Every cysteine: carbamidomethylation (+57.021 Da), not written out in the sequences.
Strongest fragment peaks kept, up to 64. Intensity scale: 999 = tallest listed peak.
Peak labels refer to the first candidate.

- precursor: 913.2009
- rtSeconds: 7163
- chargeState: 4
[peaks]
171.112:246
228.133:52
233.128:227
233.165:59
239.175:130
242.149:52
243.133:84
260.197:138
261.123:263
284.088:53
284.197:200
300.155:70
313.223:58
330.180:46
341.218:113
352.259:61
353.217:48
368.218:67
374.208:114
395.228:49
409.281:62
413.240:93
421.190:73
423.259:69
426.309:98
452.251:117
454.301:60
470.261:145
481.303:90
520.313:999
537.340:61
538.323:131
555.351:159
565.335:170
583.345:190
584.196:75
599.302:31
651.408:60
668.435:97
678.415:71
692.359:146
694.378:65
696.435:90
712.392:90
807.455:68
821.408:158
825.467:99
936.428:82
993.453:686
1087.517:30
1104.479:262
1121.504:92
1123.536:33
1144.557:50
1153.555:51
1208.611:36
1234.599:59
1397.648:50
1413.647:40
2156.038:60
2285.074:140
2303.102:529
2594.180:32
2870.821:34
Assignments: y2 (260.197), y3 (423.259), y4 (520.313), y6 (692.359), y7 (821.408), y8 (936.428), y9 (993.453), y10 (1121.504), y11 (1234.599), b2 (171.112), b3 (284.197), b20 (2303.102), b21++ (1208.611), y10-NH3 (1104.479), b19-H2O (2156.038), b20-H2O (2285.074), internal PY-CO (233.128), internal LQ (242.149), internal EI (243.133), internal PY (261.123), internal PYL (374.208), internal LFC (421.190)
Call: AVLFCLSDDKKHIIMEEGSEILQGDEGDPYLK (90%)
Elemental formula: C160H253N39O54S2
Calculated mass: 3648.7692 Da
Mass error: +1.5 ppm
Bond coverage: 12 of 31
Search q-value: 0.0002
Precursor neutral mass: 3648.774 Da

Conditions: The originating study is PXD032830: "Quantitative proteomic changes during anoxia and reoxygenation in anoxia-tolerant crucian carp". Experimental condition: organism: Carassius carassius. Protease: trypsin. Instrument used: Q Exactive.